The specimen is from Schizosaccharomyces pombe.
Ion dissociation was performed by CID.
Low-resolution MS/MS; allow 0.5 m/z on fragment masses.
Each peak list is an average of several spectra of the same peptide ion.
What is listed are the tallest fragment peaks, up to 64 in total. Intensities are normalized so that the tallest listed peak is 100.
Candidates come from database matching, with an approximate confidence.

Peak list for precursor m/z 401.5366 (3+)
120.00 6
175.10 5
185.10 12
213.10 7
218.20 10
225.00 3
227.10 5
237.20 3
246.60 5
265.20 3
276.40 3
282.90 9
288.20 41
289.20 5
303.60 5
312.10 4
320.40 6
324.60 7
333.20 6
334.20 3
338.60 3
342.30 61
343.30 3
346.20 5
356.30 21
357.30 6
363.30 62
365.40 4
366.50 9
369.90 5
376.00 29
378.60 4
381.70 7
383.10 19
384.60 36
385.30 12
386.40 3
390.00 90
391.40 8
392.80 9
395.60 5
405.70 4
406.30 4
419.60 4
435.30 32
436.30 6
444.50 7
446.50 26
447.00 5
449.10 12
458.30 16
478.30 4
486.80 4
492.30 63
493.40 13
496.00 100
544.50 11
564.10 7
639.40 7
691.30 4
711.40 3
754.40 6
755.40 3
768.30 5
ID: DPVHDFGFLR
Estimated probability: 99%
Formula: C56H79N15O15; Calculated monoisotopic mass: 1201.5880 Da; Order not shown by the fragments: none
Ions assigned:
120.00 6 immonium F
175.10 5 y1
185.10 12 a2
213.10 7 b2
218.20 10 y3^2+
225.00 3 none
227.10 5 none
237.20 3 none
246.60 5 none
265.20 3 none
276.40 3 none
282.90 9 b5^2+
288.20 41 y2
289.20 5 none
303.60 5 none
312.10 4 b3
320.40 6 y5^2+
324.60 7 none
333.20 6 none
334.20 3 none
338.60 3 none
342.30 61 none
343.30 3 none
346.20 5 none
356.30 21 b6^2+
357.30 6 none
363.30 62 y9^3+
365.40 4 none
366.50 9 none
369.90 5 none
376.00 29 b7-H2O^2+
378.60 4 none
381.70 7 none
383.10 19 none
384.60 36 b7^2+
385.30 12 none
386.40 3 none
390.00 90 none
391.40 8 none
392.80 9 none
395.60 5 none
405.70 4 none
406.30 4 none
419.60 4 none
435.30 32 y3
436.30 6 y3 iso1
444.50 7 none
446.50 26 y7^2+
447.00 5 none
449.10 12 b4 or b8-H2O^2+
458.30 16 b8^2+
478.30 4 none
486.80 4 none
492.30 63 y4
493.40 13 y4 iso1
496.00 100 y8^2+
544.50 11 y9^2+
564.10 7 b5
639.40 7 y5
691.30 4 none
711.40 3 b6
754.40 6 y6
755.40 3 y6 iso1
768.30 5 b7